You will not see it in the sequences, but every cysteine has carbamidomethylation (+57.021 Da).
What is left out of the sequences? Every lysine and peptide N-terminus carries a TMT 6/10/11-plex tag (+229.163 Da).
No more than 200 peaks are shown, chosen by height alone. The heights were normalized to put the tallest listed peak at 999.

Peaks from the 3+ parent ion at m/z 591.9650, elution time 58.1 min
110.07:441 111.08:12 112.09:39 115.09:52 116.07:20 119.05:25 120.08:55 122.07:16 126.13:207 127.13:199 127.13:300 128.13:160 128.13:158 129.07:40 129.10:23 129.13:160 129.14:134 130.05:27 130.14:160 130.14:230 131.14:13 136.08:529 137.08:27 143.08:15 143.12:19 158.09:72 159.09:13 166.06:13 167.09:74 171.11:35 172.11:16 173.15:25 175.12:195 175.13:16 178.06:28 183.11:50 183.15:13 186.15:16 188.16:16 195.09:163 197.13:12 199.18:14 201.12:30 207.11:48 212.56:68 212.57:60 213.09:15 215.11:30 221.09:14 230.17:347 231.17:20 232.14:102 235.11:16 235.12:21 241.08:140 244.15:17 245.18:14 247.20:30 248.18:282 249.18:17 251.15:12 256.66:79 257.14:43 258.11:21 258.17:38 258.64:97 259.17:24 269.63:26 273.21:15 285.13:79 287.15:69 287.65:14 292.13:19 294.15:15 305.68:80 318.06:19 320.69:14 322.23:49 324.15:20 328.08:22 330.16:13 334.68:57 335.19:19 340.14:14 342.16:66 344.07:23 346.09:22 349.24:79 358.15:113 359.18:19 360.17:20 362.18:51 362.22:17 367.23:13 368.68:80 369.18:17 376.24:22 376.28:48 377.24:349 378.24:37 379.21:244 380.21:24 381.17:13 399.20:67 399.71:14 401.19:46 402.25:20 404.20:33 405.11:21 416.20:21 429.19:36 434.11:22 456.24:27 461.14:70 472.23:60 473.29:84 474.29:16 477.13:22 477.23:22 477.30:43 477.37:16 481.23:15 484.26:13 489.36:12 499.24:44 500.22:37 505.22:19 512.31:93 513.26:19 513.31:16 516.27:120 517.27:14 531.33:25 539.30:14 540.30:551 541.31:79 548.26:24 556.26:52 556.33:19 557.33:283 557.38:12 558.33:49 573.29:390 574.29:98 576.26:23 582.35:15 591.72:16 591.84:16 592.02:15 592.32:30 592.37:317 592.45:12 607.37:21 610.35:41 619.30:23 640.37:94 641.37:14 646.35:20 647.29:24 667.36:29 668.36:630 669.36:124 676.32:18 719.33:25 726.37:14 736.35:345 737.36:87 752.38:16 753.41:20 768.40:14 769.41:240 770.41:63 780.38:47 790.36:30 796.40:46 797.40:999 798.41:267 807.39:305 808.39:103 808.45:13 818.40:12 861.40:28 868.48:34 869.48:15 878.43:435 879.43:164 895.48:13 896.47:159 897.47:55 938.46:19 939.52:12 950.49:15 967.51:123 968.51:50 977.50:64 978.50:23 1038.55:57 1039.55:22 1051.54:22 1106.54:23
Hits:
#1 FYQEVAAYGHFGR, almost certain, 99%
Mods: only the fixed ones
Elemental formula: C81[13C]4H117N20[15N]O21
Theoretical neutral mass: 1772.8837 Da
Precursor mass error: -6.0 ppm
Matched intensity: 76%
Order taken from the database: none
Fragment matches: 110.07 (imm H), 111.08 (imm H 13C), 112.09 (imm R-NH3), 115.09 (internal AA-CO), 120.08 (imm F), 126.13 (reporter), 127.13 (reporter), 127.13 (reporter), 128.13 (reporter), 128.13 (reporter), 129.13 (reporter), 129.14 (reporter), 130.14 (reporter), 130.14 (reporter), 131.14 (reporter), 136.08 (imm Y), 137.08 (imm Y 13C), 143.08 (internal AA), 143.12 (internal VA-CO), 158.09 (y1-NH3+), 167.09 (internal GH-CO), 171.11 (internal VA), 175.12 (y1+), 195.09 (internal GH), 207.11 (internal AY-CO), 215.11 (y2-NH3+), 221.09 (internal YG), 230.17 (intact tag), 231.17 (intact tag 13C), 232.14 (y2+), 235.11 (internal AY), 257.14 (internal HF-CO), 258.11 (internal QE), 258.64 (y4++), 285.13 (internal HF), 287.15 (y5++), 287.65 (y5++ 13C), 292.13 (internal YQ), 342.16 (internal GHF), 349.24 (a1+), 358.15 (internal YGH), 360.17 (y6-NH3++), 362.18 (y3-NH3+), 368.68 (y6++), 369.18 (y6++ 13C), 377.24 (b1+), 378.24 (b1+ 13C), 379.21 (y3+), 380.21 (y3+ 13C), 404.20 (y7++), 429.19 (internal AYGH), 499.24 (y4-NH3+), 505.22 (internal YGHF), 512.31 (a2+), 513.31 (a2+ 13C), 516.27 (y4+), 517.27 (y4+ 13C), 540.30 (b2+), 541.31 (b2+ 13C), 556.26 (y5-NH3+), 573.29 (y5+), 574.29 (y5+ 13C), 640.37 (a3+), 641.37 (a3+ 13C), 668.36 (b3+), 669.36 (b3+ 13C), 719.33 (y6-NH3+), 736.35 (y6+), 737.36 (y6+ 13C), 769.41 (a4+), 770.41 (a4+ 13C), 780.38 (b4-NH3+), 790.36 (y7-NH3+), 797.40 (b4+), 798.41 (b4+ 13C), 807.39 (y7+), 808.39 (y7+ 13C), 861.40 (y8-NH3+), 868.48 (a5+), 869.48 (a5+ 13C), 878.43 (y8+), 879.43 (y8+ 13C), 896.47 (b5+), 897.47 (b5+ 13C), 939.52 (a6+), 950.49 (b6-NH3+), 967.51 (b6+), 968.51 (b6+ 13C), 977.50 (y9+), 978.50 (y9+ 13C), 1038.55 (b7+), 1039.55 (b7+ 13C), 1106.54 (y10+)

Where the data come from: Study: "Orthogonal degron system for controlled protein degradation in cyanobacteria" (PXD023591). In terms of species, the sample is from Synechococcus elongatus PCC 7942 = FACHB-805. Recorded for this sample: strain: PCC 7942; method: TMT labelling, nanoLC-MS/MS Q Exactive HF-X, HCD DDA; mixed conditions: uninduced, 2 h induced, 4 h induced degron system (3 replicates each). Protease for the digest: trypsin.